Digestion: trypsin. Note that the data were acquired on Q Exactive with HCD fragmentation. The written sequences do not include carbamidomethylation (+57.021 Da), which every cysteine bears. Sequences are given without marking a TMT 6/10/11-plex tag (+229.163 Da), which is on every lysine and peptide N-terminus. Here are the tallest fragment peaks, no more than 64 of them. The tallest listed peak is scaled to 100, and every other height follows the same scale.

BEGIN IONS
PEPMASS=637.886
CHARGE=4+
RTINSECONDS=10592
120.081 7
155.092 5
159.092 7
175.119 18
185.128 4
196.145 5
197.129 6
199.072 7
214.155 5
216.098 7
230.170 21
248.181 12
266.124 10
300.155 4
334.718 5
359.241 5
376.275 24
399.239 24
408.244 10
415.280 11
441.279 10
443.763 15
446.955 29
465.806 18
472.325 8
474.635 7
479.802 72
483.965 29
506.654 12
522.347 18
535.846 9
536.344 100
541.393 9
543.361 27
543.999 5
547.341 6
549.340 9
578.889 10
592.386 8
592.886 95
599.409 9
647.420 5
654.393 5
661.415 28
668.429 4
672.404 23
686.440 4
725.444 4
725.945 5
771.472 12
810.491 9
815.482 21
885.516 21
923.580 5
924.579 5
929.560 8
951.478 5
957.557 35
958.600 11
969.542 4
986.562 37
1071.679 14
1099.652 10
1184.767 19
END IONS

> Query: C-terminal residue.
Residue: arginine (R).

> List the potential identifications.
KLEEIIHQITNVEALIAR 99%

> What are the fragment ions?
y1 175.119, y3 359.241, y4 472.325, y5 543.361, y6 672.404, y7 771.472, y8 885.516, y9 986.562, y10 1099.652, b3^2+ 415.280, b4 958.600, b4^2+ 479.802, b5 1071.679, b5^2+ 536.344, b6 1184.767, b6^2+ 592.886, b7^2+ 661.415, b7^3+ 441.279, b8^2+ 725.444, b8^3+ 483.965, y6-H2O 654.393, y9-NH3 969.542, internal AL 185.128, internal TN 216.098, internal HQ 266.124, internal VEA 300.155, intact tag 230.170, b8^2+ isotope 725.945
Apparently also in the isolation window: VLVPGDLLILTGNK [z=3] - y1 376.275, b3 541.393, y3 547.341, b6 810.491, b7 923.580